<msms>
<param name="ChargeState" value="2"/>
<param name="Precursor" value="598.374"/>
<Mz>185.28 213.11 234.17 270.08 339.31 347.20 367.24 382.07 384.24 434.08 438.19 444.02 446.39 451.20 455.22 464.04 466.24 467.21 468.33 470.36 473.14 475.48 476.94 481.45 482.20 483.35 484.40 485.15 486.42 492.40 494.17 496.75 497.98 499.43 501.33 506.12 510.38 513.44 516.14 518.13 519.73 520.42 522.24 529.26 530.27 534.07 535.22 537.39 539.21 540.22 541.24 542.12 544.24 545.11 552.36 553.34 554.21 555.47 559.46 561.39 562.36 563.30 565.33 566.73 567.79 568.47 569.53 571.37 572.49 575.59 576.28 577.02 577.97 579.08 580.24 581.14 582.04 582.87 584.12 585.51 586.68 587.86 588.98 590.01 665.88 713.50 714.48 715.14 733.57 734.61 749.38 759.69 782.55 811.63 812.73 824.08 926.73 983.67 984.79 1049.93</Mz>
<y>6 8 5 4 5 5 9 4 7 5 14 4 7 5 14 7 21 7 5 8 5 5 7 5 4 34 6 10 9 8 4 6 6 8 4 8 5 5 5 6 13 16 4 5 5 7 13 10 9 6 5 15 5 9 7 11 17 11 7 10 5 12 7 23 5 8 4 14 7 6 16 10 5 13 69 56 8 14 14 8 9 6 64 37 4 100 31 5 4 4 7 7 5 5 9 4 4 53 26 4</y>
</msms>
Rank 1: LVGNVPGIVLSK (firm)
Theoretical neutral mass: 1194.7336 Da
Share of listed intensity explained: 44%
Bonds covered: 10 of 11
Observed mass: 1194.733 Da
Interpreted peaks:
185.28  a2+
213.11  b2+
234.17  y2+
270.08  b3+
347.20  y3+
367.24  b4-NH3+
384.24  b4+
446.39  y4+
466.24  b5-NH3+
467.21  b5-NH3+ isotope
483.35  b5+
484.40  b5+ isotope
492.40  y10++
542.12  y11++
559.46  y5+
563.30  b6-NH3+
580.24  b6+
588.98  p-H2O++
713.50  y7+
714.48  y7+ isotope
812.73  y8+
926.73  y9+
983.67  y10+
984.79  y10+ isotope

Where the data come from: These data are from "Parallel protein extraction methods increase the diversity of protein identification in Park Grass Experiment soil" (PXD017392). Sample conditions: organism: uncultivated soil bacteria; material: soil (bacterial protein); setting: grassland soil, untreated control area, 5-10 cm depth. The proteins underwent trypsin digestion. The spectra were recorded on LTQ Orbitrap. Fragment tolerance: 0.5 m/z.